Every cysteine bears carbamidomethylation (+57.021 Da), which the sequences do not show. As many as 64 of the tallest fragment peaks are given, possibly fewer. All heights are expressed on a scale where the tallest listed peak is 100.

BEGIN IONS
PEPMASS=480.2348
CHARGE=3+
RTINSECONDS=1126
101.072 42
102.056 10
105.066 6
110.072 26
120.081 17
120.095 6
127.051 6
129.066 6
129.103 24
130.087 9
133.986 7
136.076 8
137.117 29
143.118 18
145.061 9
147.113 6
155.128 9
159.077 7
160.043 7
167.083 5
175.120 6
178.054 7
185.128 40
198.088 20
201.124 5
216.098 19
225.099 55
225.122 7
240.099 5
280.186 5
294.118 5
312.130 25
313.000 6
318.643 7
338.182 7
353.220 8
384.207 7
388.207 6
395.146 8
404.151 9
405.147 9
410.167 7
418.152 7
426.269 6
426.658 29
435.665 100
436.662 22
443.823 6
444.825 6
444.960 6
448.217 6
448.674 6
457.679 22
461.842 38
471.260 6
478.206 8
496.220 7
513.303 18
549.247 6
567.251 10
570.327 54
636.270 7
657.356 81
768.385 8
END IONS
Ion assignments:
mz,ion
657.356,y6
225.099,b2
570.327,y5
101.072,imm. Q
185.128,y1
110.072,imm. H
312.130,b3
513.303,y4
567.251,b6
478.206,b5-H2O
768.385,y7-NH3
384.207,y7-H2O(2+)
318.643,b7-H2O(2+)
496.220,b5
636.270,b7-H2O
549.247,b6-H2O
426.269,y3
294.118,b3-H2O
Proposed peptide: SHSPSASQSGSQLR(+10) (99%)
Theoretical neutral mass: 1437.6836 Da
Intensity explained: 42%
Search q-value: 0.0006
Source protein: LIM domain only protein 7 (LMO7, Q8WWI1)
Position in protein: 1591-1604
Precursor neutral mass: 1437.683 Da
Residues the ladder does not order: S1-H2, P4-S5, S7-Q8, Q12-L13

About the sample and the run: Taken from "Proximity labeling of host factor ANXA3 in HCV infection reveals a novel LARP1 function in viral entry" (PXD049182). Sample details: organism: Homo sapiens; hepatitis C virus; strain: Huh7.5; material: cell lysate streptavidin pull-down; extract: biotinylated proteins, streptavidin enrichment, in-gel trypsin digest. Enzyme used for proteolysis: trypsin. Fragmentation by HCD; spectra measured on Q Exactive.